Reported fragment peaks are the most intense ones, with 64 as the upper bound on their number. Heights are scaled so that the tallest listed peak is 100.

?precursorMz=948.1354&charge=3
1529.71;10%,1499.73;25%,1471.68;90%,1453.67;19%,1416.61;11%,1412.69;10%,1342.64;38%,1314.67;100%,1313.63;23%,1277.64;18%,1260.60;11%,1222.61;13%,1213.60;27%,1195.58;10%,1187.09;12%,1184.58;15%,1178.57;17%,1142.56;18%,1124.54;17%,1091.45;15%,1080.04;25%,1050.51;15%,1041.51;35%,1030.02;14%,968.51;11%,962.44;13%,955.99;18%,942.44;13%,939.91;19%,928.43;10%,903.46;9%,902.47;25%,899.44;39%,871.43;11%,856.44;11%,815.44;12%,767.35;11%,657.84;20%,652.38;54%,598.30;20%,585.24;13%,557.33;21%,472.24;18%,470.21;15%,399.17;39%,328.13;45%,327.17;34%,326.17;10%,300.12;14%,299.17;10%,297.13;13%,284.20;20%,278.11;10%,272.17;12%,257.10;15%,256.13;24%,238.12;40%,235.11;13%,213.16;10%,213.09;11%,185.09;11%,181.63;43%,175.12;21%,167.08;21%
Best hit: C(pyrocam)LAAADVTFIGPDTHAIQAMGDKIESK
Confidence in the match: 40%
Interpreted peaks: b(3) = 328.13, b(4) = 399.17, y(17)(2+) = 899.44, y(23)-H2O(2+) = 1213.60, y(20)(2+) = 1080.04, y(18)(2+) = 955.99, y(22)-NH3(2+) = 1178.57, b(5) = 470.21, b(2) = 257.10, b(6) = 585.24, y(23)(2+) = 1222.61, y(22)(2+) = 1187.09, b(8)-H2O = 767.35

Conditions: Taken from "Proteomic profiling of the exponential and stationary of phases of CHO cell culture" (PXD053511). Source species: Cricetulus griseus. Recorded for this sample: strain: CHO-K1GS (non-antibody producing); material: cell pellet; medium: CD FortiCHO with 4 mM L-glutamine; treatment: cycloheximide before harvest; dose: 100 µg/ml for 5 min; time: 96 h (exponential phase). Proteins were proteolysed with trypsin. Acquisition details: instrument Orbitrap Eclipse, fragmentation HCD.